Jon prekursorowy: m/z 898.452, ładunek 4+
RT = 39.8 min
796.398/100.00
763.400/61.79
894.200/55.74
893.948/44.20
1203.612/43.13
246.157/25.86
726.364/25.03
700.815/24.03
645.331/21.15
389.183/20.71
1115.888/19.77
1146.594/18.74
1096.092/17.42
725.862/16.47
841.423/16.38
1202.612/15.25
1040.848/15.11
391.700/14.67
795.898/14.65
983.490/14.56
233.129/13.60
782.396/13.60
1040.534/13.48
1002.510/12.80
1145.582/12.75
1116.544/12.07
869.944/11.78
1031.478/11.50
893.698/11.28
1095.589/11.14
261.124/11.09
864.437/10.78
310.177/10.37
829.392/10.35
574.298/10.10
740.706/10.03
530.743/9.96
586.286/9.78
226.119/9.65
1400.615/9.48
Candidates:
1. DLNKDGKLDKDEIRHWILPQDYDHAQAEAR isolated at M+1: 90%
Chemical formula: C156H241N47O51 | Calculated mass: 3588.7710 Da | Bond coverage: 9 of 29 | Protein: Reticulocalbin-1 (RCN1, Q15293) | Position in protein: 257-286 | Taxon: Homo sapiens | Precursor neutral mass: 3589.779 Da (M+1 peak)
Ions assigned:
796.398/100.00 = ?
763.400/61.79 = ?
894.200/55.74 = precursor-NH3++++ isotope
893.948/44.20 = precursor-NH3++++
1203.612/43.13 = ?
246.157/25.86 = y2+
726.364/25.03 = ?
700.815/24.03 = y12++
645.331/21.15 = y6+
389.183/20.71 = ?
1115.888/19.77 = ?
1146.594/18.74 = ?
1096.092/17.42 = b18++ isotope
725.862/16.47 = ?
841.423/16.38 = ?
1202.612/15.25 = ?
1040.848/15.11 = ?
391.700/14.67 = y7++
795.898/14.65 = ?
983.490/14.56 = ?
233.129/13.60 = ?
782.396/13.60 = y7+
1040.534/13.48 = y26+++
1002.510/12.80 = ?
1145.582/12.75 = ?
1116.544/12.07 = ?
869.944/11.78 = ?
1031.478/11.50 = ?
893.698/11.28 = precursor-H2O++++
1095.589/11.14 = b18++
261.124/11.09 = ?
864.437/10.78 = y21+++
310.177/10.37 = ?
829.392/10.35 = ?
574.298/10.10 = y5+
740.706/10.03 = ?
530.743/9.96 = y9++
586.286/9.78 = b5+
226.119/9.65 = ?
1400.615/9.48 = y12+

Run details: The specimen is from Homo sapiens. Digestion protease: trypsin. Fragmentation: HCD.